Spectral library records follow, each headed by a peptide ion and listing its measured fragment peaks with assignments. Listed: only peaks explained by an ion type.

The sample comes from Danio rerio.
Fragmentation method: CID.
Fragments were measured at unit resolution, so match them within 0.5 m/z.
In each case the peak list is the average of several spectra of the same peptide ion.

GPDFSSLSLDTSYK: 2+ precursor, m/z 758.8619
[389.20, 114] a4+
[417.20, 165] b4+
[498.20, 217] y4+
[613.60, 151] y5+
[704.40, 165] b7+
[726.40, 173] y6+
[813.40, 999] y7+
[926.60, 248] y8+
[1013.60, 493] y9+
[1019.60, 101] b10+
[1100.80, 258] y10+
[1247.80, 131] y11+
Conf.: high

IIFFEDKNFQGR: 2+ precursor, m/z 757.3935
[232.00, 103] y2+
[374.20, 123] b3+
[507.20, 216] y4+
[621.40, 562] y5+
[644.40, 999] y10++
[701.00, 86] y11++
[747.40, 123] b6-H2O+
[748.40, 134] prec-H2O++
[749.60, 866] y6+
[864.60, 412] y7+
[865.60, 228] y7+ iso1
[893.40, 76] b7+
[993.60, 290] y8+
[994.60, 150] y8+ iso1
[1140.60, 141] y9+
[1141.40, 80] y9+ iso1
[1287.80, 148] y10+
[1288.80, 142] y10+ iso1
Conf.: high

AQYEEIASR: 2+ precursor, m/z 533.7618
[262.00, 142] y2+
[333.20, 226] y3+
[363.00, 128] b3+
[446.20, 112] y4+
[474.20, 49] b4-H2O+
[475.20, 65] b4-NH3+
[492.20, 112] b4+
[525.20, 370] prec-H2O++
[575.20, 166] y5+
[603.20, 52] b5-H2O+
[704.40, 221] y6+
[734.40, 58] b6+
[805.40, 127] b7+
[806.40, 57] b7+ iso1
[849.40, 52] y7-H2O+
[867.40, 999] y7+
[868.40, 316] y7+ iso1
Conf.: high

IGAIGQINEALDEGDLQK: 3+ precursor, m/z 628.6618
[448.80, 181] b9++
[484.20, 489] b10++
[503.20, 358] y4+
[540.20, 220] b6+
[540.80, 403] b11++
[560.40, 530] y5+
[598.20, 313] b12++
[622.60, 999] prec-H2O+++
[636.40, 173] b7-NH3+
[663.00, 241] b13++
[689.40, 327] y6+
[691.60, 238] b14++
[749.20, 160] b15++
[804.40, 484] y7+
[896.40, 216] b9+
[917.20, 332] y8+
[967.60, 411] b10+
[1080.60, 242] b11+
[1081.60, 173] b11+ iso1
Conf.: high

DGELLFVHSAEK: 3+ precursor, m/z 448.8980
[173.00, 92] b2+
[302.00, 110] b3+
[397.20, 82] b4-H2O+
[409.20, 640] y7++
[415.20, 87] b4+
[443.00, 410] prec-H2O+++
[465.80, 764] y8++
[510.20, 114] b5-H2O+
[522.40, 999] y9++
[586.80, 216] y10++
[615.40, 66] y11++
[670.20, 41] y6+
Conf.: high